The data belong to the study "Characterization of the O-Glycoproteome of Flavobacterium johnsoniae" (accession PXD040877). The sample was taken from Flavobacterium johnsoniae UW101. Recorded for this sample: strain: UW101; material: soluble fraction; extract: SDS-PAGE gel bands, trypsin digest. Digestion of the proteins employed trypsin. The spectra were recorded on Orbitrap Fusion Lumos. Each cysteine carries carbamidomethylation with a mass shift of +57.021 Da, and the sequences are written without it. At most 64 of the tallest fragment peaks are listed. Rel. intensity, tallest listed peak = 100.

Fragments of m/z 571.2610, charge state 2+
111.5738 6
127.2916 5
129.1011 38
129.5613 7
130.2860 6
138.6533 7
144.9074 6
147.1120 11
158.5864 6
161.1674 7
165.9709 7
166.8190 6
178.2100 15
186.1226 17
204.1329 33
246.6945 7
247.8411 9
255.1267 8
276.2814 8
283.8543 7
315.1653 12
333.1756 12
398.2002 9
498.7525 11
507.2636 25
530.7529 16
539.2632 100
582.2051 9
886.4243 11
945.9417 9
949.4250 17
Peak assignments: y_1-H2O (129.1011); y_1 (147.1120); b_2 (186.1226); y_2 (204.1329); b_3 (315.1653); y_3 (333.1756); b_4-CH4SO (398.2002); prec-CH4SO++ (539.2632); y_9-CH4SO (949.4250)
Peptide: KGEM(ox)LSM(ox)EGK [0.99]
Chemical formula: C45H80N12O18S2
Precursor mass error: -7.0 ppm
Explained intensity: 55%
Backbone bonds with an ion: 5 of 9
Precursor neutral mass: 1140.507 Da
Order not shown by the fragments: K1-G2, M4-M7